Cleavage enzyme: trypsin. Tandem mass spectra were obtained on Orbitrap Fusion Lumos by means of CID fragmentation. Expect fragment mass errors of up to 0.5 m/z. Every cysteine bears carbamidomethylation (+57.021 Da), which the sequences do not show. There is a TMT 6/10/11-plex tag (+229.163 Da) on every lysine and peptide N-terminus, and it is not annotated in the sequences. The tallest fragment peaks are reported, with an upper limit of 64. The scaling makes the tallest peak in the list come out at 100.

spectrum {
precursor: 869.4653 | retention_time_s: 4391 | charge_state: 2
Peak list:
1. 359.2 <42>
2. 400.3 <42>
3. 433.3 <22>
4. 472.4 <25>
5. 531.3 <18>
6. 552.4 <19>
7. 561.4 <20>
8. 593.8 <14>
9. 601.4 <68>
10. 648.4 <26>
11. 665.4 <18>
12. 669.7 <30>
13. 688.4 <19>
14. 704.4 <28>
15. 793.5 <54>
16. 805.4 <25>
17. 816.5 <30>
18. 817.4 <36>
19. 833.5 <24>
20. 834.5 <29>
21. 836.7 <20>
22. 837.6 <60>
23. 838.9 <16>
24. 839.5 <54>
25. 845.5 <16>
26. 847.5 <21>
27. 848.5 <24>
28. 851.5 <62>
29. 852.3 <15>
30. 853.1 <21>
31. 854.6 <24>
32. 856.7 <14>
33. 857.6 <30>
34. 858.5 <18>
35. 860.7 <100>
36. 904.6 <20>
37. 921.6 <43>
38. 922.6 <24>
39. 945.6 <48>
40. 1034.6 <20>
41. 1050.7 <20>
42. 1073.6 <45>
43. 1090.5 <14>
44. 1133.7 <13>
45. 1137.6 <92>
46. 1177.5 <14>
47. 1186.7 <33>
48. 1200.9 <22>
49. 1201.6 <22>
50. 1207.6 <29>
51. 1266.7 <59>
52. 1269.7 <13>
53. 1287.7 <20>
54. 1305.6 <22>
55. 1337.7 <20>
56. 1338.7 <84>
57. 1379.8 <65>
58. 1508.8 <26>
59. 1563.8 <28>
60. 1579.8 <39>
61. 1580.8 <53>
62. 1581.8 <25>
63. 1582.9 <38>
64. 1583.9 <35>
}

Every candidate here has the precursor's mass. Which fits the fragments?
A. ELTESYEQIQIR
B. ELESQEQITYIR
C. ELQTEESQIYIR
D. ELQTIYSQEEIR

Answer: B, ELESQEQITYIR. The b and y ion matches total 5 for A, 18 for B, 6 for C and 5 for D.

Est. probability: 99%
What each peak is: prec-H2O^2 (860.7), y9 (1137.6), b3 (601.4), y11 (1379.8), y10 (1266.7), y6 (793.5), b6 (945.6), b7 (1073.6), b1 (359.2), b8 (1186.7), b5 (816.5), b11 (1563.8), y5-NH3 (648.4), b2 (472.4), y7 (922.6), y3-H2O (433.3), y7-H2O (904.6), y8 (1050.7), b9 (1287.7), b4 (688.4), y4 (552.4), y5 (665.4), b9-H2O (1269.7)